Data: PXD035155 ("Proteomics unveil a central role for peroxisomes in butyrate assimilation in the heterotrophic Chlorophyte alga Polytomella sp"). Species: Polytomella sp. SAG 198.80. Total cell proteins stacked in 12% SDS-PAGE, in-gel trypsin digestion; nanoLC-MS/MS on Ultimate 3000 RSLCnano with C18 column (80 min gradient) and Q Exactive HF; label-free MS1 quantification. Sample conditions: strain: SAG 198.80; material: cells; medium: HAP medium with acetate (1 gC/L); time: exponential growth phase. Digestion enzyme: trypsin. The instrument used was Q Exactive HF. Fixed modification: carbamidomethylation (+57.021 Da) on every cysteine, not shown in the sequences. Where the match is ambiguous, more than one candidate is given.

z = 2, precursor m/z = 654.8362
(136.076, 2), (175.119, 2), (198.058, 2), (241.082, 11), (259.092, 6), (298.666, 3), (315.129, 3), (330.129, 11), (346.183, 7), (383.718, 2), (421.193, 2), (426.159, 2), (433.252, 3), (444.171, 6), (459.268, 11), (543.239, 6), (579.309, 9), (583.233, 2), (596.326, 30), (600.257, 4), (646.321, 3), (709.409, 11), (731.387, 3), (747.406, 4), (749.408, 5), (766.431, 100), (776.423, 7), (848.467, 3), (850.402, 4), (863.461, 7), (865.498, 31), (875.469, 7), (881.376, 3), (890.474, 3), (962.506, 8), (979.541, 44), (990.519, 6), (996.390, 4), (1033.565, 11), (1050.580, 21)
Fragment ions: 175.119: y1 | 241.082: b2-H2O | 259.092: b2 | 315.129: EAN internal | 330.129: b3 | 346.183: y3 | 383.718: y7^2 | 426.159: b4-H2O | 433.252: y8^2 | 444.171: b4 | 459.268: y4 | 543.239: b5 | 583.233: b6-NH3 | 596.326: y5 | 600.257: b6 | 646.321: p-NH3^2 | 709.409: y6 | 749.408: y7-NH3 | 766.431: y7 | 848.467: y8-NH3 | 850.402: b8 | 865.498: y8 | 962.506: y9-NH3 | 979.541: y9 | 1050.580: y10
Possible peptides:
- [Acetyl]-SEANVGIHLGNR - secure
Chemical formula: C54H89N19O19 | Precursor mass error: -0.3 ppm | Explained intensity: 82% | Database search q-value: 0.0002 | From protein: pyruvate decarboxylase (PPAR00522_LOCUS19080, A0A7S0VED7) | Residues: 2-13 | Order taken from the database: S1-E2, G10-N11